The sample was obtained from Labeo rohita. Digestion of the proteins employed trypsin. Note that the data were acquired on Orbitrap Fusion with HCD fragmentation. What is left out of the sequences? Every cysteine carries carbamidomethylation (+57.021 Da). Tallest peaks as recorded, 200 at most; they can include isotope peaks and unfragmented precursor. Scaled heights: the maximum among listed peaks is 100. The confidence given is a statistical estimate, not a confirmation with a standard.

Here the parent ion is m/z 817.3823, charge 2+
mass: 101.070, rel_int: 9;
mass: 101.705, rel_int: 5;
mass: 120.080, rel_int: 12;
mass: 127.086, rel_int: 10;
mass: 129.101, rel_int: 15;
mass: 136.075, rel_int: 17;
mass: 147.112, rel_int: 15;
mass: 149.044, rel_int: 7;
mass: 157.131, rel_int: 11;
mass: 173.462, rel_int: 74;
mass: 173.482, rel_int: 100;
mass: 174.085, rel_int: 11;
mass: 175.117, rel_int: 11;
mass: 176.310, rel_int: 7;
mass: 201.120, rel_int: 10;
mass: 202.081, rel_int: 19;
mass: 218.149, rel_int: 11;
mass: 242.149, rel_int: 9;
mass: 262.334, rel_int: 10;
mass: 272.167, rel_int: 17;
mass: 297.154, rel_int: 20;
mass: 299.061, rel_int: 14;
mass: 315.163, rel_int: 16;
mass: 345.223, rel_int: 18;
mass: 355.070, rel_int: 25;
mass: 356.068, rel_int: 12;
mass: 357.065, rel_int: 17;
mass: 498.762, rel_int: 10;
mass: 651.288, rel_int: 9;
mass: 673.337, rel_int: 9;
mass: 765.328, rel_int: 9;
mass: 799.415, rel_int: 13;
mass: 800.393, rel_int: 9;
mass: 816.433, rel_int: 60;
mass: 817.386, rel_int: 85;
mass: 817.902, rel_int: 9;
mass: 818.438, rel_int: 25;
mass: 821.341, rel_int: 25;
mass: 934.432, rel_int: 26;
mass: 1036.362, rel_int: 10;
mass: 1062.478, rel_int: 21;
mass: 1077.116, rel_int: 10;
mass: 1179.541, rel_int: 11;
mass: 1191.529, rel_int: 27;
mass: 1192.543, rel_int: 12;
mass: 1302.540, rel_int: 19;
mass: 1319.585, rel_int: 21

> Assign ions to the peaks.
ion	m/z
Imm-Q	101.070
y1-H2O	129.101
y1	147.112
a2	174.085
y2-NH3	201.120
b2	202.081
y2	218.149
b3-H2O	297.154
b3	315.163
y11-H2O++	651.288
y7	821.341
y8	934.432
y9	1062.478
y10	1191.529
y11	1319.585

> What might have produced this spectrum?
NSLQEQLEEESEAK
ID confidence: 99%

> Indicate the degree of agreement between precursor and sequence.
The calculated m/z comes out at 817.3812, for an error of +1.3 ppm.